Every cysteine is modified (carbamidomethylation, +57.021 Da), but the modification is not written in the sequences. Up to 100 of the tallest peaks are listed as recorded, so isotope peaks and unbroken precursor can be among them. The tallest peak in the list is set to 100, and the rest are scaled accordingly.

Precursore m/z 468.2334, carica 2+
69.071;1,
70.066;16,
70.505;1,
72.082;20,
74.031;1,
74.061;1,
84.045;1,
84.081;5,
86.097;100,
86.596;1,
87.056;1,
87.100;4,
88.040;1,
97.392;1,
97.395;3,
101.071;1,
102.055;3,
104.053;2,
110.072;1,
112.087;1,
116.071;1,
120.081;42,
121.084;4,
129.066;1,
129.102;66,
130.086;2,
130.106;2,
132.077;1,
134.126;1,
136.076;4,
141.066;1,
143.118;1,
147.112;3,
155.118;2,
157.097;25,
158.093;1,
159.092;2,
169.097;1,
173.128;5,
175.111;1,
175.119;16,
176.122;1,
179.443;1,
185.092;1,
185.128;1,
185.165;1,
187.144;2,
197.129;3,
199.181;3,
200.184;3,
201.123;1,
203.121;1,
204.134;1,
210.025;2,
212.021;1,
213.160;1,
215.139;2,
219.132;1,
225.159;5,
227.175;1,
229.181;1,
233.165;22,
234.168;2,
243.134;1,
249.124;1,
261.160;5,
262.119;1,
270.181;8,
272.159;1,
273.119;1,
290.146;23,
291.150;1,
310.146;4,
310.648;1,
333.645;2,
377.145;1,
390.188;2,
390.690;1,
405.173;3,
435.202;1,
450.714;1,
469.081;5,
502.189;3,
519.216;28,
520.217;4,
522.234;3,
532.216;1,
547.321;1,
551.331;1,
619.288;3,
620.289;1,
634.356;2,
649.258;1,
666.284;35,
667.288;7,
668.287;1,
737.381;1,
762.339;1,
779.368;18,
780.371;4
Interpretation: GVLFNDDR
Match confidence: almost certain, 99%
Chemical formula: C40H62N12O14
Calculated mass: 934.4508 Da
Precursor mass error: +1.5 ppm
Cleavages seen: 6 of 7
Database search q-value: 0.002
Protein: Costars domain-containing protein (PLOB_00021697, A0ABN8RJN6)
Species: Porites lobata
Residues the ladder does not order: G1-V2
Annotated peaks:
Imm-L/I 86.097
a2 129.102
Imm-F 120.081
y5 666.284
y4 519.216
b2 157.097
y2 290.146
internal-LF-CO 233.165
Imm-V 72.082
y6 779.368
y1 175.119
b3 270.181
y5 isotope 667.288
internal-LF 261.160
Imm-L/I isotope 87.100
y6 isotope 780.371
y4 isotope 520.217
Imm-F isotope 121.084
y4-NH3 502.189
y3 405.173
a2 isotope 130.106
internal-LF-CO isotope 234.168
y6(2+) 390.188
y5(2+) 333.645
y5-NH3 649.258
Imm-N 87.056
Imm-D 88.040
internal-FN 262.119
y1-NH3 158.093
internal-VL-CO 185.165
internal-FND 377.145
y6-NH3 762.339
y1 isotope 176.122
Imm-R-NH3 112.087
y6(2+) isotope 390.690
y2-NH3 273.119
internal-VL 213.160
y5 2nd isotope 668.287
y2 isotope 291.150

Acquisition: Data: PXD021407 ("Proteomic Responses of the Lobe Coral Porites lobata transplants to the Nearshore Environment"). Species: Porites lobata. Sample conditions: material: coral fragment; extract: host S9 post-mitochondrial protein fraction, tryptic digest. Digested with trypsin. For these measurements the instrument was Q Exactive and fragmentation was done by HCD.